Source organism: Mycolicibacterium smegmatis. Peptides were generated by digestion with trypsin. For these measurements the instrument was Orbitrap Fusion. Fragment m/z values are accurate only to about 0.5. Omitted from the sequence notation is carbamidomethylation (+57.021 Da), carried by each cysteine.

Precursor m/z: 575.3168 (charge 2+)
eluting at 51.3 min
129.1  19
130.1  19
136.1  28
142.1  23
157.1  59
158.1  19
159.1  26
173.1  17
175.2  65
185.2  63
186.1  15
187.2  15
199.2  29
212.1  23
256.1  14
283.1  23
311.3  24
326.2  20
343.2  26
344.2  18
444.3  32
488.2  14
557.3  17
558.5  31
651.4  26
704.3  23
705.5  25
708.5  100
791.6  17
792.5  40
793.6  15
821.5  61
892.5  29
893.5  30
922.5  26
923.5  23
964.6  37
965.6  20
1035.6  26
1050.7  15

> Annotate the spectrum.
* 708.5 = y6+
* 175.2 = y1+
* 821.5 = y7+
* 157.1 = b2+
* 892.5 = y8+
* 136.1 = immonium Y
* 651.4 = y5+
* 311.3 = b4-H2O+
* 326.2 = y5++
* 129.1 = a2+
* 1050.7 = y10+
* 488.2 = y4+

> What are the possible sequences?
VGTALGYALER - confident, 99%

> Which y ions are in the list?
y1, y4, y5, y6, y7, y8 and y10.

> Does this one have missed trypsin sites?
Count: 0.